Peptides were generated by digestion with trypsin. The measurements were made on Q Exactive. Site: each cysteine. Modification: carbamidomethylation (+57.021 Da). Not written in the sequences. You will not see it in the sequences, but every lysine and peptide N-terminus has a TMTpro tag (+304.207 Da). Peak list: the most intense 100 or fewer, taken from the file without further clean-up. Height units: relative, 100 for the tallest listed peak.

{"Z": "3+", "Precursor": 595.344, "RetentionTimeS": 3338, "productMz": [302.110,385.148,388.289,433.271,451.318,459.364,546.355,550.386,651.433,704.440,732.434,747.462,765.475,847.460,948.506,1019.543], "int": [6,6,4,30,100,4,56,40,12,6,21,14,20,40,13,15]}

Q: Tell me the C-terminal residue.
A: The residue is lysine (K).

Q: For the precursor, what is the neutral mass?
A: 1783.010 Da. Working: subtract the proton mass 1.00728 from the m/z, then multiply by 3.

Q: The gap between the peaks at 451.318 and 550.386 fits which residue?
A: gap=99.068; residue=valine (V); residue mass=99.068

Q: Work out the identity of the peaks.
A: 451.318 is y1; 546.355 is b2; 550.386 is y2; 847.460 is b4; 433.271 is b1; 732.434 is b3; 765.475 is y4; 1019.543 is b6; 747.462 is y4-H2O; 948.506 is b5; 651.433 is y3; 704.440 is a3; 302.110 is internal WD

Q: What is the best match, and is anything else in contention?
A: QLWDTANTVK
Confidence: firm, 99%

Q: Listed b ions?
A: b1, b2, b3, b4, b5 and b6.

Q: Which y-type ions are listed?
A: y1, y2, y3 and y4.

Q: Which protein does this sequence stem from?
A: Glycogen [starch] synthase, muscle (GYS1, P13807), residues 388 to 397.

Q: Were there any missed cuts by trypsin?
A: None present.